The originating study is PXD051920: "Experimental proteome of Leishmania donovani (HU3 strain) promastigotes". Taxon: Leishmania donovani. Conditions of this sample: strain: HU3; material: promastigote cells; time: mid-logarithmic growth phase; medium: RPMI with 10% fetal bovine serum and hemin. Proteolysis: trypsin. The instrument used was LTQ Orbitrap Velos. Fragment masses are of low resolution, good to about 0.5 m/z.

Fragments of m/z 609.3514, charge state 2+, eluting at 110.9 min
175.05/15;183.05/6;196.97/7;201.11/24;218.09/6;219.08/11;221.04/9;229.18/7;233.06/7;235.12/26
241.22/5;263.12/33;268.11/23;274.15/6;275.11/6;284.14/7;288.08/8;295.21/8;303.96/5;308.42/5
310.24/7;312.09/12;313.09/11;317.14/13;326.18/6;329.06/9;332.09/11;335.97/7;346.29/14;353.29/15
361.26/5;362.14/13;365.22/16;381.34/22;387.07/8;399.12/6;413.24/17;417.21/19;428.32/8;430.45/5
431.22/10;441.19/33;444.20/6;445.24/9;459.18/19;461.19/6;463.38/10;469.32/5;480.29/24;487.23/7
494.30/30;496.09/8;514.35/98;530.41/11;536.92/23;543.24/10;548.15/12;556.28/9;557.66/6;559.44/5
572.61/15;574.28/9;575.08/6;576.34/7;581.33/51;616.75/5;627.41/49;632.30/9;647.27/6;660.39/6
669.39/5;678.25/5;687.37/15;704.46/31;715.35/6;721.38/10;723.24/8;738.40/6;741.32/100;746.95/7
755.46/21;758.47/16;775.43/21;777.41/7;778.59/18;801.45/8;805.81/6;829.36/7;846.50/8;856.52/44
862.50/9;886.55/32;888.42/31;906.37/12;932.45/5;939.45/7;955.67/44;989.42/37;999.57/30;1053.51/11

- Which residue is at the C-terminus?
  Arginine, R.

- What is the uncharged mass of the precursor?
  1216.688 Da, the result of (m/z minus 1.00728) times 2.

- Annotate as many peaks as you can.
  175.05 is y(1); 235.12 is a(2); 263.12 is b(2); 362.14 is b(3); 417.21 is y(3); 445.24 is b(4)-H2O; 463.38 is b(4); 514.35 is y(4); 574.28 is b(5)-NH3; 627.41 is y(5); 687.37 is b(6)-NH3; 704.46 is b(6); 738.40 is y(6)-NH3; 755.46 is y(6); 801.45 is b(7); 856.52 is y(7); 955.67 is y(8)

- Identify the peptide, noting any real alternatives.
  #1 VYVTQIPLER (confidence 99%)

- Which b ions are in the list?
  b2, b3, b4, b6 and b7.

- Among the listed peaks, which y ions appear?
  y1, y3, y4, y5, y6, y7 and y8.